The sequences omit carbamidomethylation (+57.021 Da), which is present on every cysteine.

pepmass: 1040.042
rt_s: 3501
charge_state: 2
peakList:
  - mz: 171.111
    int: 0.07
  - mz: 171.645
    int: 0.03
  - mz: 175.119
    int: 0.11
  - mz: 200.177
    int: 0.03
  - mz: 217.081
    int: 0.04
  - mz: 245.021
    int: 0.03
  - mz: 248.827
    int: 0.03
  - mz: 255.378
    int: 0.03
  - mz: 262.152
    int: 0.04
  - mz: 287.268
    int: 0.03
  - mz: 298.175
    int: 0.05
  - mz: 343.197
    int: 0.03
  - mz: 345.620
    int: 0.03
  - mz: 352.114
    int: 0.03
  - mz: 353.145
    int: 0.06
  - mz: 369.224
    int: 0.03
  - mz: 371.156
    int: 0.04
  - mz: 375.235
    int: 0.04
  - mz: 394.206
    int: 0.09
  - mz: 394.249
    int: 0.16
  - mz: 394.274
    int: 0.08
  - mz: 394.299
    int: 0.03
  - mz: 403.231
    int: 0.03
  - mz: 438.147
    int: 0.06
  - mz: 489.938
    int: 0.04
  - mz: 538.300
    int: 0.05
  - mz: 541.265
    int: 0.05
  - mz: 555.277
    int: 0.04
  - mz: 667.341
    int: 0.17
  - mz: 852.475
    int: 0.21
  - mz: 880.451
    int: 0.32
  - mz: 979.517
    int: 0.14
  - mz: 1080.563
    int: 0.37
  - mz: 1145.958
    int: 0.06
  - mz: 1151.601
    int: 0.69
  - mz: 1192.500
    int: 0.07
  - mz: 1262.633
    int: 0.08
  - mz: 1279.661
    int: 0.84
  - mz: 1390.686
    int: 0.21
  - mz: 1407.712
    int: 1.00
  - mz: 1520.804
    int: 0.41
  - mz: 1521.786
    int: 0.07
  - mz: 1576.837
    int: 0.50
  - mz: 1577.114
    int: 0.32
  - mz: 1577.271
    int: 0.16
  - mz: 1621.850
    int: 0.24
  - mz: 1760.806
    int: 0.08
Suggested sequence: VAADTTLQQATVNVEYISR (near certain)
Formula: C89H147N25O32 | Explained intensity: 67% | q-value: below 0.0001 | From protein: Guanine nucleotide-binding protein subunit beta (G4VA12) | Protein positions: 24-42 | Observed mass: 2078.069 Da | Order not fixed by the main ion series: V1-A2, A3-T5, N13-V14
Peak labels: 171.111 (b2) | 175.119 (y1) | 217.081 (DT internal) | 262.152 (y2) | 343.197 (TLQ internal) | 375.235 (y3) | 538.300 (y4) | 541.265 (b6-H2O) | 667.341 (y5) | 880.451 (y7) | 979.517 (y8) | 1080.563 (y9) | 1151.601 (y10) | 1262.633 (y11-NH3) | 1279.661 (y11) | 1390.686 (y12-NH3) | 1407.712 (y12) | 1520.804 (y13) | 1621.850 (y14)

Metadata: Organism: Schistosoma mansoni. Sample conditions: material: esophageal fragment of adult worm; time: adult, 45 days after mouse infection. Enzyme: trypsin. Instrument for these spectra: Q Exactive HF.